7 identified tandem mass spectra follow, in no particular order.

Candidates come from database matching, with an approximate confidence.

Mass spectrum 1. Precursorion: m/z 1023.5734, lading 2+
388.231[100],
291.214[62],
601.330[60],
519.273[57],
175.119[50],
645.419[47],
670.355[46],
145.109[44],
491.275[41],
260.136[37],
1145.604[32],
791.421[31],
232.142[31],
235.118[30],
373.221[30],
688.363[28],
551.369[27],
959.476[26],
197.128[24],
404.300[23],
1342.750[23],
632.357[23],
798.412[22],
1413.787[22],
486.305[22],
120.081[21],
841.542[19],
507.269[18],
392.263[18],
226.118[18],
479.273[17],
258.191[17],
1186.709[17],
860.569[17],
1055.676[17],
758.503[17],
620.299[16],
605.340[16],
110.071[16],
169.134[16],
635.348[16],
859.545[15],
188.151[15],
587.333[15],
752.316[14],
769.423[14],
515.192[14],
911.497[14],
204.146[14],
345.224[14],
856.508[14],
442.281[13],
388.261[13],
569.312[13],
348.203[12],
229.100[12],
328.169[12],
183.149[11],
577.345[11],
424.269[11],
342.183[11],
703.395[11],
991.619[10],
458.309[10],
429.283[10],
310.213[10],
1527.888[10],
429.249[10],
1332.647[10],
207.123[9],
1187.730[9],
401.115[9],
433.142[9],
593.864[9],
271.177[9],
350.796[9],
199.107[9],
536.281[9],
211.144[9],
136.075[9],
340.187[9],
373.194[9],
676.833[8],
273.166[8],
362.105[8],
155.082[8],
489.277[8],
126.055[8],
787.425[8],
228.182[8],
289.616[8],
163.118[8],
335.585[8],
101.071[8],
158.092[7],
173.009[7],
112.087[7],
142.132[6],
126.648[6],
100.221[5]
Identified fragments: y1 +K[iTRAQ4plex] (291.21), y2 +T (392.26), y4 +NE (635.35), y5 +Y (798.41), y6 +L (911.50), y8 +PH (1145.60), b1 +[iTRAQ4plex]-D (260.14), b2 +L (373.22), b3 +L (486.31), b4 +D (601.33), b5 +S (688.36), b6 +V (787.43), b5-H2O (670.36), b6-H2O (769.42), a1 (232.14), a2 (345.22), a3 (458.31), internal VLP (310.21), internal LPH (348.20), imm. H (110.07), imm. Y (136.08), whole tag (145.11)
Likeliest peptide: [iTRAQ4plex]-DLLDSVLPHLYNETK[iTRAQ4plex] selected as M+1
ID confidence: 90%
Other contenders: n/a
PTMs: an iTRAQ 4-plex tag on the N-terminus and an iTRAQ 4-plex tag on K15
Monoisotopic mass: 2044.1084 Da
Species: Mus musculus
Residues whose order the peaks leave open: P8-H9, N12-E13

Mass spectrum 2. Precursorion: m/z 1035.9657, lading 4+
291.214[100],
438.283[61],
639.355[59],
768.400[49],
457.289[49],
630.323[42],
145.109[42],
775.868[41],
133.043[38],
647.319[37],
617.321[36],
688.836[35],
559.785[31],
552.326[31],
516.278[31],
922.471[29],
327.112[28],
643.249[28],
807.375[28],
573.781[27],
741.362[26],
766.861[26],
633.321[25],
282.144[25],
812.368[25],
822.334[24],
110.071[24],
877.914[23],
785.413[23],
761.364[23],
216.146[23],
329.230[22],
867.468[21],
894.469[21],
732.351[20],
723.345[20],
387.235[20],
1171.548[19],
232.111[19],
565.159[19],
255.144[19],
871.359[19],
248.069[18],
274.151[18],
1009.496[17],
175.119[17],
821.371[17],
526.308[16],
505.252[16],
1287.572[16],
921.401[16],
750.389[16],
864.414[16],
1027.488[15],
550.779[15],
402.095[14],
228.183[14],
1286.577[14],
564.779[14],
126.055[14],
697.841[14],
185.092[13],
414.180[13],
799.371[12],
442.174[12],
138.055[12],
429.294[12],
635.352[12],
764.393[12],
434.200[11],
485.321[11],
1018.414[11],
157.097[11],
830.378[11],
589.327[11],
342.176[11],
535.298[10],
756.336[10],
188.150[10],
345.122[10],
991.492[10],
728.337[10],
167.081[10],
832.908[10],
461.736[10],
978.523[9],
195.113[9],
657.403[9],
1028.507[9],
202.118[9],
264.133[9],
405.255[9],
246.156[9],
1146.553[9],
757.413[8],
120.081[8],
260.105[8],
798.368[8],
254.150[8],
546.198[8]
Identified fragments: y1 +K[iTRAQ4plex] (291.21), y2 +F (438.28), y3 +N (552.33), y4 +S (639.36), y5 +E (768.40), y6 +V (867.47), y7 +C[Carbamidomethyl] (1027.49), y9 +GS (1171.55), y10 +D (1286.58), b1 +[iTRAQ4plex]-A (216.15), b2 +L (329.23), b3 +Q (457.29), b4 +C[Carbamidomethyl] (617.32), b6 +PA (785.41), b7 +H (922.47), b7++ (461.74), b8 +S (1009.50), b8++ (505.25), b9 +H (1146.55), b9++ (573.78), b10++ +F (647.32), b11++ +T (697.84), b12++ +S (741.36), b13++ +C[Carbamidomethyl] (821.37), b14++ +L (877.91), y3-NH3 (535.30), y5-H2O (750.39), b8-H2O (991.49), b9-H2O++ (564.78), b11-H2O++ (688.84), b12-H2O++ (732.35), b13-H2O++ (812.37), a1 (188.15), a3 (429.29), a4 (589.33), a6 (757.41), a7 (894.47), internal PS-CO (157.10), internal PS-H2O (167.08), internal PS (185.09), internal PP (195.11), internal C[Carbamidomethyl]V-CO (232.11), internal SC[Carbamidomethyl] (248.07), internal C[Carbamidomethyl]V (260.11), internal PPS-H2O (264.13), internal PPS (282.14), internal PSC[Carbamidomethyl]-H2O (327.11), internal PSC[Carbamidomethyl] (345.12), internal PSC[Carbamidomethyl]P (442.17), internal PSC[Carbamidomethyl]SN (546.20), internal PPSC[Carbamidomethyl]SN (643.25), imm. H (110.07), imm. F (120.08), imm. C(cam) (133.04), whole tag (145.11), y10 M+1 (1287.57)
Likeliest peptide: [iTRAQ4plex]-ALQC[Carbamidomethyl]PAHSHFTSC[Carbamidomethyl]LPSC[Carbamidomethyl]PPSC[Carbamidomethyl]SNLDGSC[Carbamidomethyl]VESNFK[iTRAQ4plex] selected as M+1
ID confidence: 95%
Other contenders: n/a
PTMs: an iTRAQ 4-plex tag on the N-terminus, carbamidomethylation on C4, carbamidomethylation on C13, carbamidomethylation on C17, carbamidomethylation on C21, carbamidomethylation on C28 and an iTRAQ 4-plex tag on K34
Monoisotopic mass: 4138.8307 Da
Residues whose order the peaks leave open: P5-A6, P15-L24, G26-S27

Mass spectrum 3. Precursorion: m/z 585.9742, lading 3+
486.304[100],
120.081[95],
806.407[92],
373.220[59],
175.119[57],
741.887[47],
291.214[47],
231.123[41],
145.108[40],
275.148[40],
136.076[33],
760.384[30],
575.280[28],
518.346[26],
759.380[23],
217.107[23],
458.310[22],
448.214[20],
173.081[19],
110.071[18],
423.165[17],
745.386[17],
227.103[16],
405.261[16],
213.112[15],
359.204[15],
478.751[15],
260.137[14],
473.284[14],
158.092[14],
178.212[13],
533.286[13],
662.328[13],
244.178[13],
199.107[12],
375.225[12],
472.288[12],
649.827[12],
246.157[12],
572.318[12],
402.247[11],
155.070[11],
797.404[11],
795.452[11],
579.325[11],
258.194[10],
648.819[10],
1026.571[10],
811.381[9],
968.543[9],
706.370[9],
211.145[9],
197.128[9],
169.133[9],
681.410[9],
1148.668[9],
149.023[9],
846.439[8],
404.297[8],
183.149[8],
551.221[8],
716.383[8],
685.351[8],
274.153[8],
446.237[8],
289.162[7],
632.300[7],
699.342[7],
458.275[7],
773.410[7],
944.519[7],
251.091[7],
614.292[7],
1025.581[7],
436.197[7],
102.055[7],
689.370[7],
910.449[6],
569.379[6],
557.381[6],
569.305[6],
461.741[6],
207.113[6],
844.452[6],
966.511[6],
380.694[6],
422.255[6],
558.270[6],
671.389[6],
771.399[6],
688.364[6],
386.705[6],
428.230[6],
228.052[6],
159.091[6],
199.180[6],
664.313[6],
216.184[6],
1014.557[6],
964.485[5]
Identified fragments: y1 +R (175.12), y2 +A (246.16), y11++ (649.83), y12++ +I (706.37), y13++ +A (741.89), b1 +[iTRAQ4plex]-E (274.15), b3 +AI (458.28), b4 +N (572.32), b5 +V (671.39), y1-NH3 (158.09), y6-H2O++ (359.20), imm. E (102.06), imm. F (120.08), whole tag (145.11)
Likeliest peptide: [iTRAQ4plex]-EAINVEQAFQTIAR, carrying a sodium ion in place of a proton (+21.982 Da) at an undetermined site
ID confidence: 90%
Other contenders: n/a
Species: Mus musculus

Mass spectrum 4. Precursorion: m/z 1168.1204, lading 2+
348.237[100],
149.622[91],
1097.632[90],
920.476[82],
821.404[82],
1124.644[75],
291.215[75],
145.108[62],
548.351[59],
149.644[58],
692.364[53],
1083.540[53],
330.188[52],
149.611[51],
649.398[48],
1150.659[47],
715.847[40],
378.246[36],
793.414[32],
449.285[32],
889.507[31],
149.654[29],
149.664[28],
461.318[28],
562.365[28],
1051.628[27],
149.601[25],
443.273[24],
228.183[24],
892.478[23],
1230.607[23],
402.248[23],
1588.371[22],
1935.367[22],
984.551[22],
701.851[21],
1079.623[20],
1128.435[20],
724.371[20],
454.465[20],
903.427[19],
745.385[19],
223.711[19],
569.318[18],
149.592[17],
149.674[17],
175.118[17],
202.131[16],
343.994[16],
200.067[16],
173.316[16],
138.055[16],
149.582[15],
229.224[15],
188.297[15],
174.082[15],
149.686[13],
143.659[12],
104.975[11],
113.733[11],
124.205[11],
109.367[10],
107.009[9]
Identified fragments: y1 +K[iTRAQ4plex] (291.22), y2 +G (348.24), y3 +L (461.32), y4 +S (548.35), y5 +T (649.40), b3 +[iTRAQ4plex]-C[Carbamidomethyl]DK[iTRAQ4plex] (692.36), b4 +E (821.40), b5 +V (920.48), b6 +Y (1083.54), b7 +F (1230.61), b9++ +AE (715.85), a4 (793.41), a5 (892.48), whole tag (145.11)
Likeliest peptide: [iTRAQ4plex]-C[Carbamidomethyl]DK[iTRAQ4plex]EVYFAERVTSLGK[iTRAQ4plex] selected as M+1
ID confidence: 90%
Other contenders: n/a
PTMs: an iTRAQ 4-plex tag on the N-terminus, carbamidomethylation on C1, an iTRAQ 4-plex tag on K3 and an iTRAQ 4-plex tag on K16
Monoisotopic mass: 2333.2415 Da
Species: Mus musculus
Residues whose order the peaks leave open: C1-K3, A8-E9, R10-V11

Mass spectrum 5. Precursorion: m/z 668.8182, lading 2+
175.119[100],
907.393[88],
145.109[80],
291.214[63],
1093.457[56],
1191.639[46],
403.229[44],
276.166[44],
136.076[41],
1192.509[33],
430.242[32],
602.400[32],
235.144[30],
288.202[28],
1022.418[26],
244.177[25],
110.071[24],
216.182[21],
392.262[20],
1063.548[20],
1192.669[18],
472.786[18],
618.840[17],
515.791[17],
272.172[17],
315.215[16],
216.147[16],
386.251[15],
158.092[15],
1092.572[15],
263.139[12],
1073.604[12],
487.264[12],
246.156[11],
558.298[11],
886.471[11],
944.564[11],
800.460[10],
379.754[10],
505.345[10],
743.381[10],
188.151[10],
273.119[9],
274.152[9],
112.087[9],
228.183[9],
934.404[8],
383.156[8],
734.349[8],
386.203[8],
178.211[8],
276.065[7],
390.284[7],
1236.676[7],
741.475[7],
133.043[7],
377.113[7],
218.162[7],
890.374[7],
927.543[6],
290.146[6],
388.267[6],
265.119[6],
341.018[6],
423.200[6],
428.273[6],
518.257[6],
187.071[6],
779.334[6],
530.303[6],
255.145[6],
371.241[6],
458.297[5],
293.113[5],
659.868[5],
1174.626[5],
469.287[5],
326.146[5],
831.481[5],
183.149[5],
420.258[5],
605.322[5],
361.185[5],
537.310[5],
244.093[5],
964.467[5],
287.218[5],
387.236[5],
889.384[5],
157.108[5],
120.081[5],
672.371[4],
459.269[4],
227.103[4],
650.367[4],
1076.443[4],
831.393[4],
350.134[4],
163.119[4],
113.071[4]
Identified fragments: y1 +R (175.12), y2 +D (290.15), y3 +L (403.23), y4 +D (518.26), y6 +TC[Carbamidomethyl] (779.33), y8 +GA (907.39), y9 +N[Deamidated] (1022.42), y10 +A (1093.46), b1 +[iTRAQ4plex]-V (244.18), b2 +A (315.22), b3 +N[Deamidated] (430.24), b4 +G (487.26), b5 +A (558.30), b8 +TC[Carbamidomethyl]D (934.40), y1-H2O (157.11), y1-NH3 (158.09), y2-NH3 (273.12), y3-NH3 (386.20), y8-H2O (889.38), y8-NH3 (890.37), a1 (216.18), a2 (287.22), a4 (459.27), a5 (530.30), internal AN[Deamidated]G (244.09), internal TC[Carbamidomethyl]D (377.11), imm. R-NH3 (112.09), imm. C(cam) (133.04), whole tag (145.11)
Likeliest peptide: [iTRAQ4plex]-VAN[Deamidated]GATC[Carbamidomethyl]DLDR
ID confidence: 99%
Other contenders: n/a
PTMs: an iTRAQ 4-plex tag on the N-terminus, deamidation on N3 and carbamidomethylation on C7
Monoisotopic mass: 1335.6211 Da
Species: Mus musculus
Residues whose order the peaks leave open: T6-C7

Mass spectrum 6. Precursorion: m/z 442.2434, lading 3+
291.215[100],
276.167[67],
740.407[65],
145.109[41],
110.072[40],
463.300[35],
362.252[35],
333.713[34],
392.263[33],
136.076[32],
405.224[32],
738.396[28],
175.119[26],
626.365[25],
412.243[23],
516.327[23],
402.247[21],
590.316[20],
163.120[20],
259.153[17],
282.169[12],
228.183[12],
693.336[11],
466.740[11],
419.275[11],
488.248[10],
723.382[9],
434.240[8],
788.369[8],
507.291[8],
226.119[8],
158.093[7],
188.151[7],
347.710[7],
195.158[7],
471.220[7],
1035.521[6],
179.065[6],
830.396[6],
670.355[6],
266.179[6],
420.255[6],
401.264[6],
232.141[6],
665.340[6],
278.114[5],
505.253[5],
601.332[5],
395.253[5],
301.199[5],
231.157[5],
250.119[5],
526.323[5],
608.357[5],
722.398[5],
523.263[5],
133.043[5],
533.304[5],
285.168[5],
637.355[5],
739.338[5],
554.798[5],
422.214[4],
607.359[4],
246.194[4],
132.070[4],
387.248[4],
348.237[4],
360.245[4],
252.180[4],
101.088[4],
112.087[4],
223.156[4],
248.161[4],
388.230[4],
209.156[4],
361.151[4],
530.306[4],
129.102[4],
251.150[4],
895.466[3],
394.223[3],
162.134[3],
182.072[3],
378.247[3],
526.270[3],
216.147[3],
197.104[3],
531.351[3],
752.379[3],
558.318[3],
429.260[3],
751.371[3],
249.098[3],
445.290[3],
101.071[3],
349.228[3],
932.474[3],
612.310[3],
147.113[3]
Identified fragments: y1 +K[iTRAQ4plex] (291.22), y2 +T (392.26), y3 +D (507.29), y4 +Y (670.36), y6 +PQ (895.47), y8++ +GR (554.80), b1 +[iTRAQ4plex]-A (216.15), b4 +GRP (526.32), b7 +QYD (932.47), b7++ (466.74), b3-NH3 (412.24), b5-NH3 (637.36), a1 (188.15), imm. Q (101.07), imm. R-NH3 (112.09), imm. Y (136.08), whole tag (145.11)
Likeliest peptide: [iTRAQ4plex]-AGRPQYDTK[iTRAQ4plex] selected as M+1
ID confidence: 90%
Other contenders: n/a
PTMs: an iTRAQ 4-plex tag on the N-terminus and an iTRAQ 4-plex tag on K9
Monoisotopic mass: 1322.7186 Da
Species: Mus musculus
Residues whose order the peaks leave open: G2-R3

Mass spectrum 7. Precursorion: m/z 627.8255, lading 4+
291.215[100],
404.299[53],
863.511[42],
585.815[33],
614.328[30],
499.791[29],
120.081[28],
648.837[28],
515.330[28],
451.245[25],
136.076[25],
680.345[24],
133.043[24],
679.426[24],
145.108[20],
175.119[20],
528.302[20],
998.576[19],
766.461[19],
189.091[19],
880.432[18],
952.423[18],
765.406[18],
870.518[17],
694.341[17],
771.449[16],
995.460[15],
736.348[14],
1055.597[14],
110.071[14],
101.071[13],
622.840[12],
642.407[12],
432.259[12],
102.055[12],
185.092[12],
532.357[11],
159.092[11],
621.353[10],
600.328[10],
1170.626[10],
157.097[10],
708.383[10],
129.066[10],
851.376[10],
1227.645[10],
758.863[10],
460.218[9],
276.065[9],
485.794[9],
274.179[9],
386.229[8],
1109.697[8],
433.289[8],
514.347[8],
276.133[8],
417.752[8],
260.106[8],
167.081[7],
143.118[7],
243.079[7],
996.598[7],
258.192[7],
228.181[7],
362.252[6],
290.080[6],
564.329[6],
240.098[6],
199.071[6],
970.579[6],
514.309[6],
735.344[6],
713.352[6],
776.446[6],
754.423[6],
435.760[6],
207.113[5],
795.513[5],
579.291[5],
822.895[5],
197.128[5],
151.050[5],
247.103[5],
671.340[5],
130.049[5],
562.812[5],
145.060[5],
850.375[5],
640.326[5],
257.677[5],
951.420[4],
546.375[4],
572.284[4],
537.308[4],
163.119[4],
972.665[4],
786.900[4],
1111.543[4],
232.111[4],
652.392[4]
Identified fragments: y1 +K[iTRAQ4plex] (291.22), y2 +I (404.30), y3 +Q (532.36), y4 +F (679.43), y5 +S (766.46), y6 +P (863.51), y6++ (432.26), b1 +[iTRAQ4plex]-L (258.19), b4 +LRD (642.41), b5 +E (771.45), b5++ (386.23), b6 +V (870.52), b6++ (435.76), b7 +Q (998.58), b7++ (499.79), b8 +G (1055.60), b8++ (528.30), b9 +N[Deamidated] (1170.63), b9++ (585.82), b10 +G (1227.65), b10++ (614.33), b11++ +C[Carbamidomethyl] (694.34), b12++ +E (758.86), b13++ +Q (822.90), y3-H2O (514.35), y3-NH3 (515.33), b5-NH3 (754.42), a7 (970.58), internal PS-CO (157.10), internal PS-H2O (167.08), internal PS (185.09), internal FQ (276.13), internal C[Carbamidomethyl]E (290.08), internal QPSF (460.22), imm. Q (101.07), imm. E (102.06), imm. F (120.08), imm. C(cam) (133.04), whole tag (145.11)
Likeliest peptide: [iTRAQ4plex]-LLRDEVQGN[Deamidated]GC[Carbamidomethyl]EQPSFQIK[iTRAQ4plex] selected as M+1
ID confidence: 90%
Other contenders: n/a
PTMs: an iTRAQ 4-plex tag on the N-terminus, deamidation on N9, carbamidomethylation on C11 and an iTRAQ 4-plex tag on K19
Monoisotopic mass: 2506.2730 Da
Species: Mus musculus
Residues whose order the peaks leave open: L2-D4

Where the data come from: Sample: Mus musculus. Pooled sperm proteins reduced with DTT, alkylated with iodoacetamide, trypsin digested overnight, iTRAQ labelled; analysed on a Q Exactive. The sample: material: sperm; itraq mix: Cmtm4 knockout and wild type. Proteins were digested with trypsin. The experiment used Q Exactive as its mass spectrometer.